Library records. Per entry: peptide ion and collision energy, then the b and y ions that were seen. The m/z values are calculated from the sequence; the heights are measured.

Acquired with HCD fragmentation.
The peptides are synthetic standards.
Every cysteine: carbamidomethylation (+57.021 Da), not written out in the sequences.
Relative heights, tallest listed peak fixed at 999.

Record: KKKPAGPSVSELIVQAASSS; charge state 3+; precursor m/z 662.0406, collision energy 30
106.050 100 y1+
129.102 90 b2++
193.082 300 y2+
257.197 30 b2+
280.114 90 y3+
351.151 20 y4+
385.292 20 b3+
397.748 20 b8++
422.188 30 y5+
447.282 40 b9++
490.798 20 b10++
550.247 30 y6+
553.382 10 b5+
555.319 90 b11++
611.861 490 b12++
649.315 20 y7+
668.403 999 b13++
717.938 629 b14++
781.967 500 b15++
817.485 440 b16++
853.004 450 b17++
893.557 30 b9+
896.520 230 b18++
940.036 30 b19++
1109.631 10 b11+
1222.715 30 b12+
1335.799 20 b13+
1434.868 10 b14+

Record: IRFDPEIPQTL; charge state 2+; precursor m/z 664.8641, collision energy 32
132.102 40 y1+
233.150 180 y2+
270.192 20 b2+
361.208 30 y3+
379.695 10 b6++
436.237 10 b7++
458.261 430 y4+
532.288 480 b4+
629.341 10 b5+
758.383 799 b6+
871.467 999 b7+
1096.579 160 b9+

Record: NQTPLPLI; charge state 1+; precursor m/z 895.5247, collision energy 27
243.109 509 b2+
245.186 20 y2+
342.239 999 y3+
344.156 370 b3+
441.209 80 b4+
455.323 50 y4+
552.376 709 y5+
554.293 290 b5+
651.346 20 b6+
653.423 150 y6+
764.430 80 b7+